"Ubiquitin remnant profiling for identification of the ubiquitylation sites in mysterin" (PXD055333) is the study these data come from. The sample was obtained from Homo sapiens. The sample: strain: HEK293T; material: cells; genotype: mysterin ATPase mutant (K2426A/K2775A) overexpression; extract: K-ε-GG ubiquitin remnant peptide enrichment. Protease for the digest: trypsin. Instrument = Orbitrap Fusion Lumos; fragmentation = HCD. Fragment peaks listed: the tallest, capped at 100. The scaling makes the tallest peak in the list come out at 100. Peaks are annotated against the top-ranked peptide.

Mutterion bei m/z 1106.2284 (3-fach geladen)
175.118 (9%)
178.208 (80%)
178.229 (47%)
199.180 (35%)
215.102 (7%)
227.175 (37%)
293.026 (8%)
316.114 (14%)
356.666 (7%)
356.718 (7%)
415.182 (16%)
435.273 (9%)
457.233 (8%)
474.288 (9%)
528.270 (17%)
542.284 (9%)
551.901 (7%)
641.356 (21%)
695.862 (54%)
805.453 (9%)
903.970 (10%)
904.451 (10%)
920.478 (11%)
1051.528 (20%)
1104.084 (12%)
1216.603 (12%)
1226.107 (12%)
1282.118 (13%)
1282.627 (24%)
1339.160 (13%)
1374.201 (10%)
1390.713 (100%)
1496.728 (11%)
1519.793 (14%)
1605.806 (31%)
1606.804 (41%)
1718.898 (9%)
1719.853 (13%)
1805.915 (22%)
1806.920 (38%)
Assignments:
* 175.118 = y1
* 435.273 = y3
* 805.453 = y6
* 920.478 = y7
* 1051.528 = y8
* 1390.713 = y10
* 695.862 = y10^2+
* 1605.806 = y12
* 1718.898 = y13
* 1805.915 = y14
* 1282.118 = y21^2+
* 1374.201 = y23^2+
* 227.175 = b2
* 641.356 = b6
* 1216.603 = y20-17^2+
* 199.180 = a2
* 215.102 = VD internal
* 316.114 = DEA internal
* 415.182 = VDEA internal
* 1282.627 = y21^2+ M+1
* 1606.804 = y12 M+1
* 1806.920 = y14 M+1
Proposed peptides:
1. LIVDEAINEDNSVVSLSQPK[GG]MDELQLFR, probability 90%
Modified residues: a diglycine remnant of ubiquitin on K20 | Calculated monoisotopic mass: 3315.6657 Da | Precursor mass error: -0.7 ppm | Backbone bonds with an ion: 13 of 27 | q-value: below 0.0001 | Source protein: Transitional endoplasmic reticulum ATPase (VCP, P55072) | Position in protein: 26-53 | Species: Homo sapiens | Observed mass: 3315.663 Da | Order not fixed by the main ion series: V3-E5, N8-V14, S17-Q18, P19-K20, E23-Q25, L26-F27